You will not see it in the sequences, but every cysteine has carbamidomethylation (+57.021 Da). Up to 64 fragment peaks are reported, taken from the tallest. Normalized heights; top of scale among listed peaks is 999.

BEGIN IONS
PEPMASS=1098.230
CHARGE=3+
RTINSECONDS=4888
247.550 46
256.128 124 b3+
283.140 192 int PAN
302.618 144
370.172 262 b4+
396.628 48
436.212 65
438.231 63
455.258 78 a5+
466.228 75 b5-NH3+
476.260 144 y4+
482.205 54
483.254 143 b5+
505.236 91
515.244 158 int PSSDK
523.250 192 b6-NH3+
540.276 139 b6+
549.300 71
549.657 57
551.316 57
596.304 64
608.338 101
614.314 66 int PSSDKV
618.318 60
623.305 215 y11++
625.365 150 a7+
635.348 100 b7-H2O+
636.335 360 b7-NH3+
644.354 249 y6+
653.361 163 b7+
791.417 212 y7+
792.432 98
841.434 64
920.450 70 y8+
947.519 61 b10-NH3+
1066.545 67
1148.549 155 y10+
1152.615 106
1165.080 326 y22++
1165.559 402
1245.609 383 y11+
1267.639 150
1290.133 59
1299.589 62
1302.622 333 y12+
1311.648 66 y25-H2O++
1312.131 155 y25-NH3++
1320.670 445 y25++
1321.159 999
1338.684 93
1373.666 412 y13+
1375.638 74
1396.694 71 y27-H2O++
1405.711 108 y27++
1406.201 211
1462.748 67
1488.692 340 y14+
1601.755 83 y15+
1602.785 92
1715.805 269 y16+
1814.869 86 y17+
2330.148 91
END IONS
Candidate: SPANLGLPTLPSSDKVNIDAGPPMEFPAPFGR
Estimated probability: 99%
Modified residues: none; Chemical formula: C148H230N38O45S; From protein: ATP citrate synthase (ASPBRDRAFT_113999, A0A1L9V0K1); Residues: 265-296; Observed mass: 3291.668 Da; Residues the ladder does not order: S1-A3, P8-L10, P11-K15, P23-M24, P27-A28, P29-R32

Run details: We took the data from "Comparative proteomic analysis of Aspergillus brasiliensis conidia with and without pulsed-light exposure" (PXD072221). The sample was obtained from Aspergillus brasiliensis CBS 101740. Sample conditions: strain: CBS 101740; material: conidia; treatment: pulsed light; dose: 1.24 J/cm2. The digestion used trypsin. Analysis was carried out on Q Exactive HF.